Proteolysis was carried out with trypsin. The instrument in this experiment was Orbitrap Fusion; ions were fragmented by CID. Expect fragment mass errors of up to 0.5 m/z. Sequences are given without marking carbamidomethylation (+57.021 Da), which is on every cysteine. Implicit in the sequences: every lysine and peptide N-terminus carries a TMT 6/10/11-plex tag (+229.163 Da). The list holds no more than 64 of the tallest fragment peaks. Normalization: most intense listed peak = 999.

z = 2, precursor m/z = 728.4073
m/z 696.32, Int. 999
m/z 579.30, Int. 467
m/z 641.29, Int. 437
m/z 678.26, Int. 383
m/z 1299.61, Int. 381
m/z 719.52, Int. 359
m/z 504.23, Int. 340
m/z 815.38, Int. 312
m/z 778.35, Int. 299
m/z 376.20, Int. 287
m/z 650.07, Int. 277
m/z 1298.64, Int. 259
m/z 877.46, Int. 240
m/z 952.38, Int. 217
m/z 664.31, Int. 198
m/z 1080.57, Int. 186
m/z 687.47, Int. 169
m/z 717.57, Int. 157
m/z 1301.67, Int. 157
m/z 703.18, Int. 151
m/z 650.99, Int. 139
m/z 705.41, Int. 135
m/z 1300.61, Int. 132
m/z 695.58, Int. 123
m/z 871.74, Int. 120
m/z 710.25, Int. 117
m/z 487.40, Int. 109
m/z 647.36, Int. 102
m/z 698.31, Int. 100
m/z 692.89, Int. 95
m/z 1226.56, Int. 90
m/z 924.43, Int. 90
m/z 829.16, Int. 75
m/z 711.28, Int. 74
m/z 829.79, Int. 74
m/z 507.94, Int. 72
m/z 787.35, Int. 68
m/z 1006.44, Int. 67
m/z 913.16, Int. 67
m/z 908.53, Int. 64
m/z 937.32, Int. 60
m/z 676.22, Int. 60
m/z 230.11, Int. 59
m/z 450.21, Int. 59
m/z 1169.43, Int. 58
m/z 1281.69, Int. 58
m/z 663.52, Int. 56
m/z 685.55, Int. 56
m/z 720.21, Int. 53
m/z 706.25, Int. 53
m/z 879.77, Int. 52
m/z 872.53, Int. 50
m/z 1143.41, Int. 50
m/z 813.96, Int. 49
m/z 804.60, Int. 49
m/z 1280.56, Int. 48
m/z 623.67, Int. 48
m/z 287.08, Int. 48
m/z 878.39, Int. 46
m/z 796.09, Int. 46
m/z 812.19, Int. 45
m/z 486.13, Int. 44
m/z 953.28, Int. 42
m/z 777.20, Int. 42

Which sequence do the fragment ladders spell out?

For precursor m/z 728.4073 and charge 2+: neutral mass 1454.800 Da.

y-ion ladder, read starting at the C-terminus, from H2O plus a proton (19.018):
y1 376.20: +357.18 = K(+229.16)
y2 504.23: +128.03 = Q
y3 641.29: +137.06 = H
y4 778.35: +137.06 = H
y5 877.46: +99.11 = V
y6 1006.44: +128.98 = E
y7 1169.43: +162.99 = Y
Intact peptide (MH+) less the final y ion: 286.38 = G with the terminal +229.16

We read the b series from the N-terminus, starting from a proton (1.007):
b1 287.08: +286.07 = G with the terminal +229.16
b2 450.21: +163.13 = Y
b3 579.30: +129.09 = E
b4 678.26: +98.96 = V
b5 815.38: +137.12 = H
b6 952.38: +137.00 = H
b7 1080.57: +128.19 = Q
Gap between the last b ion and the whole peptide (MH+, less water): 357.23 = K(+229.16)

Peptide: GYEVHHQK | calculated mass: 1454.804 Da.

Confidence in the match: 99%
Fragment assignments:
376.20,y1
504.23,y2
641.29,y3
778.35,y4
877.46,y5
1006.44,y6
1169.43,y7
287.08,b1
450.21,b2
579.30,b3
678.26,b4
815.38,b5
952.38,b6
1080.57,b7
787.35,a5
924.43,a6
719.52,p-H2O++
878.39,y5 isotope
953.28,b6 isotope